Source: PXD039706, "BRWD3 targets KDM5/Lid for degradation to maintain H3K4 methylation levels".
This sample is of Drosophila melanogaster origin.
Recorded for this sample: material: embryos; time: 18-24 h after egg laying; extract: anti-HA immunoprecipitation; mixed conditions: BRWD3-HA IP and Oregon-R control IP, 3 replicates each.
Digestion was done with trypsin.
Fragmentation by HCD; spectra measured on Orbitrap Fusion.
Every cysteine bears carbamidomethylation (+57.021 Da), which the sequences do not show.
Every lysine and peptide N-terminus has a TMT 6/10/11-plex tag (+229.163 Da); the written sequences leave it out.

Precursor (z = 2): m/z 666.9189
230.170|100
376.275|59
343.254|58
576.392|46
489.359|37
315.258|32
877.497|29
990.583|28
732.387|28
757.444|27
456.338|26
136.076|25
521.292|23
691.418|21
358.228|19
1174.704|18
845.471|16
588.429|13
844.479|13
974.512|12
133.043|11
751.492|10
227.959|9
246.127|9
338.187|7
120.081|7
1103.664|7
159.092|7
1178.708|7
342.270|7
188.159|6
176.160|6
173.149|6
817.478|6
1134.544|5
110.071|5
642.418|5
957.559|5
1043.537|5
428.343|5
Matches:
- IIWDSIK: 0.99
PTMs: only the fixed ones | Elemental formula: C58[13C]8H107N11[15N]2O15 | Precursor error: +1.0 ppm | Residues the ladder does not order: none
What each peak is: 376.275 = y1, 489.359 = y2, 576.392 = y3, 691.418 = y4, 877.497 = y5, 990.583 = y6, 343.254 = b1, 456.338 = b2, 642.418 = b3, 757.444 = b4, 844.479 = b5, 957.559 = b6, 315.258 = a1, 428.343 = a2, 159.092 = imm(W), 230.170 = tag ion